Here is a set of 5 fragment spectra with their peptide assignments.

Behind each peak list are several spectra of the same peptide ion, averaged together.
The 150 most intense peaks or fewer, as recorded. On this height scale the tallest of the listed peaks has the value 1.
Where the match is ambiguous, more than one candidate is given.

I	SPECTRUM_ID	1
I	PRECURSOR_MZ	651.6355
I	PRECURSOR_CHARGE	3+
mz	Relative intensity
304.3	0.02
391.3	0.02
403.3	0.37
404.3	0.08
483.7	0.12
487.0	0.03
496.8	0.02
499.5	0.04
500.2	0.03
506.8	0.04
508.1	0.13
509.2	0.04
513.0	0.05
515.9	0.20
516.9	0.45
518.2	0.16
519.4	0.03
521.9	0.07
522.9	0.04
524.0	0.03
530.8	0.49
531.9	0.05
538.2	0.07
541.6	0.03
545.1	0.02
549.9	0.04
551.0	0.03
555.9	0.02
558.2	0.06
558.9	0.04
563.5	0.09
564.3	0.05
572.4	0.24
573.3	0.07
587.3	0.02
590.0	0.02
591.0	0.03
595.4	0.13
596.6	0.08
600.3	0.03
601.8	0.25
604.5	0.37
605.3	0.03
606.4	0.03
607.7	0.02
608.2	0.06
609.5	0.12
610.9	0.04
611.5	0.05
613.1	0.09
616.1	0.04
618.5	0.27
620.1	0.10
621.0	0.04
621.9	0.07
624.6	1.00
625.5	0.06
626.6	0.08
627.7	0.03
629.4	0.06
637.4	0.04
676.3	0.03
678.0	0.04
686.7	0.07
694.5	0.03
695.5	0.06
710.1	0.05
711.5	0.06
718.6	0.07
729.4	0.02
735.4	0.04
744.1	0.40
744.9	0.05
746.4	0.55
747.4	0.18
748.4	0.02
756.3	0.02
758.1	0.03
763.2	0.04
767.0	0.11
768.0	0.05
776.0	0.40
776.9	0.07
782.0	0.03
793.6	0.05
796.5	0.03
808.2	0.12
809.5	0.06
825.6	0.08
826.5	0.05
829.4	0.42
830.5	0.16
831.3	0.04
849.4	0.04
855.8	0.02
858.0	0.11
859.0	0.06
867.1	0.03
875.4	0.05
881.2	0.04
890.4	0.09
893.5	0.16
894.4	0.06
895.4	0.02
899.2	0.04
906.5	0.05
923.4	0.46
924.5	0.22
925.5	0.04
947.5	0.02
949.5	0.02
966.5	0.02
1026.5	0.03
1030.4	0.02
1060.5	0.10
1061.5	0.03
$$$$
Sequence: RSFFVGNDHM[Oxidation]VEDVER
Match confidence: 0.99
Taxon: Escherichia coli
Interpreted peaks: {"746.4": "y(6)", "530.8": "b(9)^2", "923.4": "b(8)", "776.0": "b(13)^2", "403.3": "y(3)", "604.5": "b(10)^2", "924.5": "b(8) iso1", "515.9": "y(8)^2", "747.4": "y(6) iso1", "518.2": "y(4)", "893.5": "y(7)", "595.4": "b(10)-H2O^2", "808.2": "b(7)", "767.0": "b(13)-H2O^2", "1060.5": "b(9)", "404.3": "y(3) iso1", "538.2": "b(4)", "894.4": "y(7) iso1", "637.4": "b(5)", "694.5": "b(6)", "1061.5": "b(9) iso1", "391.3": "b(3)", "1030.4": "y(8)"}

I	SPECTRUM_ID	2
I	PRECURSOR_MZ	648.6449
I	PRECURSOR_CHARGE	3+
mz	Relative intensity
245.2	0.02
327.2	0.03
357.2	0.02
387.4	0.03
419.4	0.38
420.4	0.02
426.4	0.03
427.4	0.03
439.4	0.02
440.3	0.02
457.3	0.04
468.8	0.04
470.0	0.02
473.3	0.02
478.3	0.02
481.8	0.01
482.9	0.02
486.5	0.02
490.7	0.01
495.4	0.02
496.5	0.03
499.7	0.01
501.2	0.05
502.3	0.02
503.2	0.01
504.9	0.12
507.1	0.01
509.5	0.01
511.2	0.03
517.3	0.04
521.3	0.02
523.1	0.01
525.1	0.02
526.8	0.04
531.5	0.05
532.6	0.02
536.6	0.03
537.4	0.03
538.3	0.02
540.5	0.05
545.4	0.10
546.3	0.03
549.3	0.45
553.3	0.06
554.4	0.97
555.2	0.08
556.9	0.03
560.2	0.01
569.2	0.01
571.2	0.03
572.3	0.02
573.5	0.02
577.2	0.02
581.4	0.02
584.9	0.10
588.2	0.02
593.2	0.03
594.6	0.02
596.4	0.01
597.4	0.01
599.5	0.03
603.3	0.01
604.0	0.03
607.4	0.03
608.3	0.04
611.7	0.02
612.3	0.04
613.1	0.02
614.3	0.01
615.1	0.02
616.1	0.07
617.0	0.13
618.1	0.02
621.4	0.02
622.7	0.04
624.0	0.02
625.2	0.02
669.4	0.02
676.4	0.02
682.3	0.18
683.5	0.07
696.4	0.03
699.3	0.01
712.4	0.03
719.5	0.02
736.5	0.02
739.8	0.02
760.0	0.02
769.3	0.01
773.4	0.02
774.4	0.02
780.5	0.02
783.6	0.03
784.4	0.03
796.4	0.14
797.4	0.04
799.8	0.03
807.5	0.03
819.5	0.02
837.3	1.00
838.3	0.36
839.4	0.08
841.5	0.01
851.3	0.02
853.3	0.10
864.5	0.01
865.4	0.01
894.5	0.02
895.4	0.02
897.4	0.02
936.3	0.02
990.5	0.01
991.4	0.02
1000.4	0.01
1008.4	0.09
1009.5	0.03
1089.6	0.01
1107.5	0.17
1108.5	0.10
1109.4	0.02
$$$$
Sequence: SRPIVEPDNVPM[Oxidation]DM[Oxidation]SPK
Match confidence: 0.99
Taxon: Escherichia coli
Interpreted peaks: {"837.3": "y(7)", "554.4": "b(10)^2", "419.4": "y(7)^2", "838.3": "y(7) iso1", "682.3": "b(6)", "1107.5": "b(10)", "504.9": "b(9)^2", "1108.5": "b(10) iso1", "545.4": "b(10)-H2O^2", "1008.4": "b(9)", "553.3": "b(5)", "468.8": "y(8)^2", "1009.5": "b(9) iso1", "696.4": "y(12)^2", "593.2": "y(5)", "894.5": "b(8)"}

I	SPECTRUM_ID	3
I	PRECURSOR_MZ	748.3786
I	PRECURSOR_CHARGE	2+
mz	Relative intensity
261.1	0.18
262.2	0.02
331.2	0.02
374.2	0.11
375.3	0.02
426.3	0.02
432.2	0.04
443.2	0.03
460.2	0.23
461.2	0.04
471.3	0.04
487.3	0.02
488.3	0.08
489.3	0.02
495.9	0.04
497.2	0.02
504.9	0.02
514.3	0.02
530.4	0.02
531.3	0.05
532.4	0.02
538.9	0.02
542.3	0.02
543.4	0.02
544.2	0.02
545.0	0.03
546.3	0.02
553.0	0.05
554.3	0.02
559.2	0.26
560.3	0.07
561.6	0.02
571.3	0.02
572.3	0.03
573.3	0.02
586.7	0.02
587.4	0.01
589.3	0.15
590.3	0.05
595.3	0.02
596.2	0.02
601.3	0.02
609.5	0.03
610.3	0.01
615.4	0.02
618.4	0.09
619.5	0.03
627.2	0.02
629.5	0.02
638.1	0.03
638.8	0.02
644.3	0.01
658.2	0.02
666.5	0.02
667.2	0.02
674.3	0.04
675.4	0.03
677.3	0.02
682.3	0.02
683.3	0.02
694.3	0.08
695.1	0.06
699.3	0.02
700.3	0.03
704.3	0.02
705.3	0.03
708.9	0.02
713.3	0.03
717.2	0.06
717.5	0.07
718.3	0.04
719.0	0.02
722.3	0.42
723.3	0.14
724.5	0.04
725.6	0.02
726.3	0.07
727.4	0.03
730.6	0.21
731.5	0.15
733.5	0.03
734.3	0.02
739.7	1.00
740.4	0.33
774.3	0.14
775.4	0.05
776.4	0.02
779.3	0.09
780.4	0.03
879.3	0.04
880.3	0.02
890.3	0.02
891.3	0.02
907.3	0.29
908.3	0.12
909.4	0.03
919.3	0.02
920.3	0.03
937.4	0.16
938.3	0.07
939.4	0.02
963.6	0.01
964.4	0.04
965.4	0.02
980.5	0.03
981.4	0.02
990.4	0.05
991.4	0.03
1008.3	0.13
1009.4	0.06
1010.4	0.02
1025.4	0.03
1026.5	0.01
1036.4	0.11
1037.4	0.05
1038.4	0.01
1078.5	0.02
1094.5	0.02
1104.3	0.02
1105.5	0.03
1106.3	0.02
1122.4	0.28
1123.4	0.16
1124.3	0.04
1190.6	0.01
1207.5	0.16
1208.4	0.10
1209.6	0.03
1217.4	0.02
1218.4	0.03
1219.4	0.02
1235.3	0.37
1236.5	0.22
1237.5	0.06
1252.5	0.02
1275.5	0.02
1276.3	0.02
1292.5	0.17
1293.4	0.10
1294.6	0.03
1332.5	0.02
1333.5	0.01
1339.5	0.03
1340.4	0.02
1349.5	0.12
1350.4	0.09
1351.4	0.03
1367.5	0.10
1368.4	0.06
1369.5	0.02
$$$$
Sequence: RSSEVYGQTNIGGK
Match confidence: 0.99
Taxon: Escherichia coli
Interpreted peaks: {"739.7": "precursor-H2O^2", "722.3": "b(6)", "1235.3": "b(11)", "907.3": "b(8)", "1122.4": "b(10)", "559.2": "b(5)", "460.2": "b(4)", "1236.5": "b(11) iso1", "261.1": "y(3)", "1292.5": "b(12)", "937.4": "y(9)", "1207.5": "a(11)", "1123.4": "b(10) iso1", "589.3": "y(6)", "774.3": "y(8)", "723.3": "b(6) iso1", "1008.3": "b(9)", "908.3": "b(8) iso1", "1349.5": "b(13)", "374.2": "y(4)", "1036.4": "y(10)", "1293.4": "b(12) iso1", "1350.4": "b(13) iso1", "779.3": "b(7)", "488.3": "y(5)", "694.3": "a(6)", "938.3": "y(9) iso1", "560.3": "b(5) iso1", "1009.4": "b(9) iso1", "717.2": "y(7)", "1037.4": "y(10) iso1", "775.4": "y(8) iso1", "990.4": "b(9)-H2O", "590.3": "y(6) iso1", "461.2": "b(4) iso1", "879.3": "a(8)", "432.2": "a(4)", "1218.4": "b(11)-NH3", "920.3": "y(9)-NH3", "1339.5": "y(13)", "780.4": "b(7) iso1", "700.3": "y(7)-NH3", "572.3": "y(6)-NH3", "705.3": "b(6)-NH3", "704.3": "b(6)-H2O", "375.3": "y(4) iso1", "890.3": "b(8)-NH3", "1340.4": "y(13) iso1", "571.3": "y(6)-H2O", "489.3": "y(5) iso1", "1219.4": "b(11)-NH3 iso1", "573.3": "y(6)-NH3 iso1", "891.3": "b(8)-NH3 iso1"}

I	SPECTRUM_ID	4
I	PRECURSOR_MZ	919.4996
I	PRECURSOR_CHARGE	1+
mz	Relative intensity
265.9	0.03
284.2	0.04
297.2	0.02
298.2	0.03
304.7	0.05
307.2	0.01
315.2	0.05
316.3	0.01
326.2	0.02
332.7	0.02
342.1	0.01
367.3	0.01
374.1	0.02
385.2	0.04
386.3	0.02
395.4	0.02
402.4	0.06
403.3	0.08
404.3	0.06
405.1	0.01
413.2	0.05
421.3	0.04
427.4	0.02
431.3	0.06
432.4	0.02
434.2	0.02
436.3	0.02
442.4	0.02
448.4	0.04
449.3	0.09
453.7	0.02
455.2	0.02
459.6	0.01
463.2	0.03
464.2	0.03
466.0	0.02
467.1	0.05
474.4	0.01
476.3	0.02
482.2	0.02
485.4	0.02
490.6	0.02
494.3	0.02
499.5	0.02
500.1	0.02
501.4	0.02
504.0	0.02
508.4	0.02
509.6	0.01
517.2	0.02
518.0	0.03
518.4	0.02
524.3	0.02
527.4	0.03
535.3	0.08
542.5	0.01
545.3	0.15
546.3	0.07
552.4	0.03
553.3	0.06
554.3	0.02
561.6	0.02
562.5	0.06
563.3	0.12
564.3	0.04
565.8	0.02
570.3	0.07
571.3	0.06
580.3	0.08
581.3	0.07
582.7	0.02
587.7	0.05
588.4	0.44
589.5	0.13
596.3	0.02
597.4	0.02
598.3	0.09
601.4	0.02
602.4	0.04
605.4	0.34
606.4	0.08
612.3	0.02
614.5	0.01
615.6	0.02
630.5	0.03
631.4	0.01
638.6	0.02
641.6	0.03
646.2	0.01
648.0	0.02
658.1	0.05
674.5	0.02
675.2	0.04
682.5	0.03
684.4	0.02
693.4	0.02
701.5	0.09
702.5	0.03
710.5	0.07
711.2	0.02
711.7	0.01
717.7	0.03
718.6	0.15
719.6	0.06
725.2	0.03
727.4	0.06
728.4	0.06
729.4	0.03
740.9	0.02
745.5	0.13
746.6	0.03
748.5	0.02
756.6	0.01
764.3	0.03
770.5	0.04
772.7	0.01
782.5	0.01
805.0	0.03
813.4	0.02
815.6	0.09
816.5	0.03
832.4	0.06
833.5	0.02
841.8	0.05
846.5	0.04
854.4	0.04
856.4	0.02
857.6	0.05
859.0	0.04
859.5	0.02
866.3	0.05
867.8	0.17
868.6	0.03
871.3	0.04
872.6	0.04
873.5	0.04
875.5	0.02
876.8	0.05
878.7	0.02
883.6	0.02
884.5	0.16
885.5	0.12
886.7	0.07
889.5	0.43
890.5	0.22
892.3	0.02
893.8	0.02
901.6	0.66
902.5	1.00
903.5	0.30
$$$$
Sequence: SNLPSVFR
Match confidence: 0.99
Taxon: Escherichia coli
Interpreted peaks: {"902.5": "precursor-NH3", "901.6": "precursor-H2O", "588.4": "y(5)-NH3", "605.4": "y(5)", "718.6": "y(6)", "589.5": "y(5)-NH3 iso1", "745.5": "b(7)", "598.3": "b(6)", "701.5": "y(6)-NH3", "815.6": "y(7)-NH3", "606.4": "y(5) iso1", "580.3": "b(6)-H2O", "719.6": "y(6) iso1", "816.5": "y(7)-NH3 iso1", "746.6": "b(7) iso1", "702.5": "y(6)-NH3 iso1"}

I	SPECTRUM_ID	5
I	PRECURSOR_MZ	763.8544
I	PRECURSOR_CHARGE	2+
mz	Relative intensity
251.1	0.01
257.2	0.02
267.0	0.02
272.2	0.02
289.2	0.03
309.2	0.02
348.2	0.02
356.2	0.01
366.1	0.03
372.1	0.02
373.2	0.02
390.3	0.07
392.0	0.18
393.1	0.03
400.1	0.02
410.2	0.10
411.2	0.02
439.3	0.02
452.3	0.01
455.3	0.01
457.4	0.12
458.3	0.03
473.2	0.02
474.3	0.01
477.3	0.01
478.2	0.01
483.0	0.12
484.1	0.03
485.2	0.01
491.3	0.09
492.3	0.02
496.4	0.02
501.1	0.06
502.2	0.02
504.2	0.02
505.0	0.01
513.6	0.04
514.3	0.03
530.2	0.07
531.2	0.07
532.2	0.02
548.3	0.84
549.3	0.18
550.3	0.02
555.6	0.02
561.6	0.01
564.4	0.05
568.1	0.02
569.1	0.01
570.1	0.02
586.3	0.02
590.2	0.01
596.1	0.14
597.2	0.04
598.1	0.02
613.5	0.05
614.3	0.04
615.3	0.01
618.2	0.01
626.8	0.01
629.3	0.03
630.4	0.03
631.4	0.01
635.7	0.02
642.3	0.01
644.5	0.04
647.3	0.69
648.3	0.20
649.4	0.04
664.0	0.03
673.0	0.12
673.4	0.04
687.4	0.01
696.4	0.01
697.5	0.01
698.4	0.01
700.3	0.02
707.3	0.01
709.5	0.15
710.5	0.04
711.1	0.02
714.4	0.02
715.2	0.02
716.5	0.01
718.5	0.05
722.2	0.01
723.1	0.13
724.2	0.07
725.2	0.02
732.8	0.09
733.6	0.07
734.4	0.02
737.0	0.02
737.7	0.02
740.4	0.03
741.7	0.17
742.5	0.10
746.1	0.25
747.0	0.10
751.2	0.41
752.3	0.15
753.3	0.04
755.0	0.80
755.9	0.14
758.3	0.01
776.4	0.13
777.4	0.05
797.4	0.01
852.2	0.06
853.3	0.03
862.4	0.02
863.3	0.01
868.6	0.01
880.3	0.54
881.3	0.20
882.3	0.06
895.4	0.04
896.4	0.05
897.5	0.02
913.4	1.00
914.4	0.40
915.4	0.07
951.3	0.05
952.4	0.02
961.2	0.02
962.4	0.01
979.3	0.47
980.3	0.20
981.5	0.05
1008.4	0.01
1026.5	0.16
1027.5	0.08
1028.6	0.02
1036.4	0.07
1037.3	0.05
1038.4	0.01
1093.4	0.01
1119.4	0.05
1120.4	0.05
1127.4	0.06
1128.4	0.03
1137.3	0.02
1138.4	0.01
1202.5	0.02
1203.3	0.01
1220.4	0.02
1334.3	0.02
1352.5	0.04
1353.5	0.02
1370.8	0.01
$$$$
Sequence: Q[Gln->pyro-Glu]AGC[Carbamidomethyl]TLHEVGTTNR
Match confidence: 0.99
Taxon: Escherichia coli
Interpreted peaks: {"913.4": "y(8)", "548.3": "y(5)", "755.0": "precursor-H2O^2", "647.3": "y(6)", "880.3": "b(8)", "979.3": "b(9)", "751.2": "b(7)", "914.4": "y(8) iso1", "881.3": "b(8) iso1", "980.3": "b(9) iso1", "648.3": "y(6) iso1", "549.3": "y(5) iso1", "1026.5": "y(9)", "752.3": "b(7) iso1", "596.1": "b(6)-H2O", "776.4": "y(7)", "483.0": "b(5)-H2O", "673.0": "y(12)^2", "457.4": "y(8)^2", "491.3": "y(4)", "1027.5": "y(9) iso1", "1036.4": "b(10)", "390.3": "y(3)", "530.2": "y(5)-H2O", "501.1": "b(5)", "777.4": "y(7) iso1", "1119.4": "b(11)-H2O", "896.4": "y(8)-NH3", "1037.3": "b(10) iso1", "895.4": "y(8)-H2O", "1352.5": "b(13)", "629.3": "y(6)-H2O", "289.2": "y(2)", "400.1": "b(4)", "862.4": "b(8)-H2O", "897.5": "y(8)-NH3 iso1", "492.3": "y(4) iso1", "1353.5": "b(13) iso1", "502.2": "b(5) iso1"}

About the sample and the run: The origin of the sample is Escherichia coli. The peptide ions were fragmented by CID. The fragment scans are low resolution (about ±0.5 m/z).